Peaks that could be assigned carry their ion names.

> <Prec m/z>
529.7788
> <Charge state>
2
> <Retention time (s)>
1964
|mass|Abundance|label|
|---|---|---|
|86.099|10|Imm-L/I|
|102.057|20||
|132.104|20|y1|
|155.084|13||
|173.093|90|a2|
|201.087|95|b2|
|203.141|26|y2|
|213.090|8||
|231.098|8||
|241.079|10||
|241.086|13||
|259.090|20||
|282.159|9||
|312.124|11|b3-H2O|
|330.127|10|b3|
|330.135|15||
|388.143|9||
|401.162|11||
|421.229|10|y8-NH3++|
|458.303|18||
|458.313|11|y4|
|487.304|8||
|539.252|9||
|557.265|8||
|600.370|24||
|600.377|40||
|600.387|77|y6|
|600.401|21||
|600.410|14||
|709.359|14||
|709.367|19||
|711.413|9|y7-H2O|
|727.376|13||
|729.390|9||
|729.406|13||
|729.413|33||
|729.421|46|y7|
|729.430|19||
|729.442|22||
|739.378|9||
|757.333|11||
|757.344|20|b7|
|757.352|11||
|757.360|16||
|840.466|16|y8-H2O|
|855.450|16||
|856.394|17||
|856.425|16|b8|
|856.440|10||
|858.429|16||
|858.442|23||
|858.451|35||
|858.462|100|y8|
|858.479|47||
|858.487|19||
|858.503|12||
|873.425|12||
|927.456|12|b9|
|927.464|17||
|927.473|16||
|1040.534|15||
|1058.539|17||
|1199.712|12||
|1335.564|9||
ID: AEEEAARVAL
Confidence: 99%
Alternatives: nothing close
Mods: none
Precursor mass error: +2.5 ppm
Protein: Large ribosomal subunit protein mL44 (MRPL44, Q9H9J2)
Residues: 292-301
Order not fixed by the main ion series: A1-E2

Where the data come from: Species of origin: Homo sapiens. The sample: strain: LCL 721.220; material: B-lymphoblast cell line; genotype: HLA-B*44:05 with tapasin; extract: MHC class I immunoaffinity purified peptides, acid eluted; fraction: 2. Digestion enzyme: none used. The peptides were measured on TripleTOF 5600.